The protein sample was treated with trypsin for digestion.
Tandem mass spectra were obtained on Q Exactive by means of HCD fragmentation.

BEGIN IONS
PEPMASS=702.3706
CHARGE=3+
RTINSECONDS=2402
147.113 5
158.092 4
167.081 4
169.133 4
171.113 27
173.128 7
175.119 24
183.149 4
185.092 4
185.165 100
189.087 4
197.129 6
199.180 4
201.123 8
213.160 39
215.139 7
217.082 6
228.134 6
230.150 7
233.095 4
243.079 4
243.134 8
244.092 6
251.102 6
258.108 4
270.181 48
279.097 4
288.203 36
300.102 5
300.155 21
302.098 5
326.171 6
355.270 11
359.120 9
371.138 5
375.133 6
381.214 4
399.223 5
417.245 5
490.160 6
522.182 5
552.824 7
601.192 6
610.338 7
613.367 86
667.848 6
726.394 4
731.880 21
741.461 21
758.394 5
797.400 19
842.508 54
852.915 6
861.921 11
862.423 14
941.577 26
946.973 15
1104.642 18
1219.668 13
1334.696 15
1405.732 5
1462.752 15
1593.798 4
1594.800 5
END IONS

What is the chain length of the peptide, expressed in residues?
It contains 19 residues.

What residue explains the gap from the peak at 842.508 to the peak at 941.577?
That is a gap of 99.069, so it matches valine (V) (residue mass 99.068).

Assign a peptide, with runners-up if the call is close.
IVGLEMGADDYVTKPVELR, 99%

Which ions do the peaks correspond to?
158.09: y_1-NH3 | 169.13: PV-CO internal | 171.11: GL internal | 173.13: VT-CO internal | 175.12: y_1 | 185.17: a_2 | 197.13: PV internal | 201.12: VT internal | 213.16: b_2 | 215.14: LE-CO internal | 230.15: TK internal | 243.13: LE internal | 244.09: GAD internal | 251.10: DY-CO internal | 270.18: b_3 | 279.10: DY internal | 288.20: y_2 | 300.16: GLE internal | 302.10: ADD internal | 326.17: PVE internal | 359.12: GADD internal | 375.13: MGAD internal | 399.22: VGLE internal | 417.25: y_3 | 552.82: y_9 2+ | 610.34: y_10 2+ | 613.37: y_5 | 667.85: y_11 2+ | 731.88: y_13 2+ | 741.46: y_6 | 797.40: y_14 2+ | 842.51: y_7 | 852.92: y_15-H2O 2+ | 861.92: y_15 2+ | 862.42: y_15 2+ M+1 | 941.58: y_8 | 946.97: y_17 2+ | 1104.64: y_9 | 1219.67: y_10 | 1334.70: y_11 | 1405.73: y_12 | 1462.75: y_13 | 1593.80: y_14 | 1594.80: y_14 M+1

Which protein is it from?
TorCAD operon transcriptional regulatory protein TorR (torR, B6EH88), residues 89 to 107.